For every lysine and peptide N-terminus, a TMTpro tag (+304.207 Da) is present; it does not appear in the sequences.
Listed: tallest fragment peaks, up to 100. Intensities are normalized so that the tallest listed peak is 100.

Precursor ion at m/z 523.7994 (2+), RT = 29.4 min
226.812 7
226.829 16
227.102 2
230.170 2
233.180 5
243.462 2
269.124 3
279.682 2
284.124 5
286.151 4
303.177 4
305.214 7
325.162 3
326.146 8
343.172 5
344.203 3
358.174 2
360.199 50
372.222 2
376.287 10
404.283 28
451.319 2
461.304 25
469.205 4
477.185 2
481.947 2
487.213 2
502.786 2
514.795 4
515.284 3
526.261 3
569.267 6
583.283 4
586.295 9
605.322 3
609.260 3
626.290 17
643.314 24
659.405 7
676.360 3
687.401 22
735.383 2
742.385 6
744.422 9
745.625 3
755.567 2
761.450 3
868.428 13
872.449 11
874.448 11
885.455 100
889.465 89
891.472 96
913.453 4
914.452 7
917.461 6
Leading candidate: VGPEGQR
Probability correct: 0.95
Other contenders: none
PTMs: only the fixed ones
Molecular formula: C38[13C]7H76N12[15N]2O14
Theoretical neutral mass: 1045.5841 Da
Share of listed intensity explained: 35%
Backbone bonds with an ion: 4 of 6
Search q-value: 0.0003
Explained peaks: 303.177 -> y2; 360.199 -> y3; 586.295 -> y5; 643.314 -> y6; 404.283 -> b1; 461.304 -> b2; 687.401 -> b4; 744.422 -> b5; 286.151 -> y2-NH3; 343.172 -> y3-NH3; 569.267 -> y5-NH3; 626.290 -> y6-NH3; 376.287 -> a1; 659.405 -> a4; 514.795 -> p-H2O(2+); 515.284 -> p-NH3(2+); 284.124 -> internal GPE; 305.214 -> tag ion

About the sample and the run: Species of origin: Bdellovibrio bacteriovorus HD100. Recorded for this sample: strain: HD100 and K-12 MG1655; material: cell pellet; genotype: wild type; medium: Ca/HEPES buffer. Cleaved with trypsin. These spectra were measured on Orbitrap Fusion Lumos.